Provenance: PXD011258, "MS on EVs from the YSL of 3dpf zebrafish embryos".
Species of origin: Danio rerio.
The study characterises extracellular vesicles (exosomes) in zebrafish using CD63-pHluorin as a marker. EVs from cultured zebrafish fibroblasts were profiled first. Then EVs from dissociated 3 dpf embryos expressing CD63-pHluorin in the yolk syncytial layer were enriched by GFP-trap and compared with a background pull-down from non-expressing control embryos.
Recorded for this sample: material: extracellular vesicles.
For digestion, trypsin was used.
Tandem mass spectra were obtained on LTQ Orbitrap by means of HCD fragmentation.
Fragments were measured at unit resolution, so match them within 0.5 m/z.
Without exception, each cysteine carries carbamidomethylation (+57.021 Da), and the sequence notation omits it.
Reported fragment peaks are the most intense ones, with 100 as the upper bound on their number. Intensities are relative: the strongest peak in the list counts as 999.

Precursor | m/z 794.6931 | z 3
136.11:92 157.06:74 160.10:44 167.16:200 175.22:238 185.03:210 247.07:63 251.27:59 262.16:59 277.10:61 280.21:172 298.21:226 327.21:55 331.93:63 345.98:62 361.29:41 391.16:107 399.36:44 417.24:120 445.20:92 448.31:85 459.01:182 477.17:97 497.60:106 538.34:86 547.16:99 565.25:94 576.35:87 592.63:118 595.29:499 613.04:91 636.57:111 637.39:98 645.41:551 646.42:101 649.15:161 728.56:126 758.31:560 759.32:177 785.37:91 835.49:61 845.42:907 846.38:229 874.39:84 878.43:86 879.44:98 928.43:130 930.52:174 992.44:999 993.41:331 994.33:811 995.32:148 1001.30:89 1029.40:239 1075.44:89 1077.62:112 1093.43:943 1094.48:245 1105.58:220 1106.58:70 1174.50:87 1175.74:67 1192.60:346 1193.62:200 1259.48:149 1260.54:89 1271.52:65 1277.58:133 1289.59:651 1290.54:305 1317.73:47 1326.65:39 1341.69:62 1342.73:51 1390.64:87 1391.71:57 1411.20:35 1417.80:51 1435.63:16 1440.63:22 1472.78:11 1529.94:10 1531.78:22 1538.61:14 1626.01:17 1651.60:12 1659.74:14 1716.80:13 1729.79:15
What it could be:
1) KMEIM[Oxidation]DDDVPSLFSYGFTDR, 60%
2) KM[Oxidation]EIMDDDVPSLFSYGFTDR, 40%
The fragments leave the site open.
Protein: Beta-crystallin B1 (crybb1l1, E7F8M1); Location: 134-153; Protein's organism: Danio rerio
Labelled peaks for the leading candidate:
y1: 175.22
y3: 391.16
y4: 538.34
y5: 595.29
y5^2: 298.21
y6: 758.31
y7: 845.42
y8: 992.44
y9: 1105.58
y10: 1192.60
y11: 1289.59
y11^2: 645.41
b5: 649.15
b7: 879.44
b8: 994.33
b8^2: 497.60
b9: 1093.43
b9^2: 547.16
b11: 1277.58
b12: 1390.64
y1-H2O: 157.06
y10-H2O: 1174.50
y11-H2O: 1271.52
b9-H2O: 1075.44
b11-H2O: 1259.48
a3: 361.29
immonium Y: 136.11
y6 isotope: 759.32
y7 isotope: 846.38
y8 isotope: 993.41
b8 isotope: 995.32
b9 isotope: 1094.48
y9 isotope: 1106.58
y10 isotope: 1193.62
b11-H2O isotope: 1260.54
y11 isotope: 1290.54
b12 isotope: 1391.71